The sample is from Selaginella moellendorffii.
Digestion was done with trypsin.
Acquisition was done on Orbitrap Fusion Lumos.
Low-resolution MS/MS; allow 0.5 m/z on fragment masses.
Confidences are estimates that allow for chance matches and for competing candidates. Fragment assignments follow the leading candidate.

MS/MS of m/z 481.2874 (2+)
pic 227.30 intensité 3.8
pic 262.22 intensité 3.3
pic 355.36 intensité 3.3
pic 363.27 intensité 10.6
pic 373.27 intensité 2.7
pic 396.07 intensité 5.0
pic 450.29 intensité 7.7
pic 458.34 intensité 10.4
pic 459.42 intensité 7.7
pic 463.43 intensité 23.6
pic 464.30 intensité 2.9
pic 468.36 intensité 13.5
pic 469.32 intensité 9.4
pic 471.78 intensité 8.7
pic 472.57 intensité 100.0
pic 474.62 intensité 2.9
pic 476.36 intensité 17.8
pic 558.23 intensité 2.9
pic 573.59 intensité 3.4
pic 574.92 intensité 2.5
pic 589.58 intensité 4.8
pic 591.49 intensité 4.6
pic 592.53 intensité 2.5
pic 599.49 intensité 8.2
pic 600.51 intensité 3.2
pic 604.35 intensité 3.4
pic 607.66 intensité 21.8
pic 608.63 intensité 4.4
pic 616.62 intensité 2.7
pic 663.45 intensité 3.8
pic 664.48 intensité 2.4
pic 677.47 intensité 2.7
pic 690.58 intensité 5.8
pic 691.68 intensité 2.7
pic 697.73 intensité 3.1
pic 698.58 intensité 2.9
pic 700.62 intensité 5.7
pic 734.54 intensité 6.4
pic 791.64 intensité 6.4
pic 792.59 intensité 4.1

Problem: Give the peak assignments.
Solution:
ion	m/z
y2 +SR	262.22
y3 +T	363.27
y4 +L	476.36
y5 +I	589.58
y6 +T	690.58
y7 +T	791.64
b4	373.27
b6 +IL	599.49
b7 +T	700.62
b4-H2O	355.36
b5-H2O	468.36
precursor-H2O++	472.57
b6 isotope	600.51
y6 isotope	691.68
y7 isotope	792.59

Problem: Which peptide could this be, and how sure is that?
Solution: GLTTILTSR (95%)

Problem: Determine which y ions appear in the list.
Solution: y2, y3, y4, y5, y6 and y7.

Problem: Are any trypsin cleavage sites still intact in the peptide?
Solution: Missed sites: 0.